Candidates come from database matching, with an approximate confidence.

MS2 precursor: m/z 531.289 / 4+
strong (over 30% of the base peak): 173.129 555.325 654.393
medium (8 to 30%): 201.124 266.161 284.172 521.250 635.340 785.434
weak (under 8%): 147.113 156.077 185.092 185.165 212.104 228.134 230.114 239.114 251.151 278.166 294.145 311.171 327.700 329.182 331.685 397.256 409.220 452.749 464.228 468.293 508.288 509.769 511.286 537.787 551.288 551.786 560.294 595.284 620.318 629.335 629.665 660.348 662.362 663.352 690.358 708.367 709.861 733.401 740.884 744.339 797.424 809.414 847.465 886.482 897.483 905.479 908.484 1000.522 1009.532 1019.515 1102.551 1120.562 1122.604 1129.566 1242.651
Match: TVQTVLTHLENTMVSAIHK
P(correct): 0.99
Runners-up: nothing close
PTMs: none; Bond coverage: 16 of 18; From protein: DNA-binding protein (PHG287, Q7WX55); Measured neutral mass: 2121.127 Da
Annotation:
147.113 y1+
173.129 a2+
201.124 b2+
212.104 int(QT-H2O)
228.134 int(VQ)
230.114 int(QT)
239.114 int(TH)
251.151 int(HL)
266.161 y2-H2O+
278.166 y5++
284.172 y2+
311.171 b3-H2O+
327.700 y6++
329.182 b3+
397.256 y3+
409.220 int(SAIH)
468.293 y4+
511.286 b5-H2O+
555.325 y5+
654.393 y6+
660.348 b12-H2O++
690.358 y12++
740.884 y13++
785.434 y7+
797.424 y14++
886.482 y8+
897.483 y16++
1000.522 y9+
1129.566 y10+
1242.651 y11+

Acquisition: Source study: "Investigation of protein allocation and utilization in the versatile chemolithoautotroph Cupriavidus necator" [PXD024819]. This sample is of Cupriavidus necator H16 origin. Recorded for this sample: strain: H16 (DSM 428); genome: GCA_000009285.2; material: whole cells; setting: chemostat steady state; medium: minimal medium, ammonium limitation (fructose carbon source); dilution rate: 0.20 per hour. The peptides result from digestion with trypsin. Acquisition details: instrument Q Exactive HF, fragmentation HCD.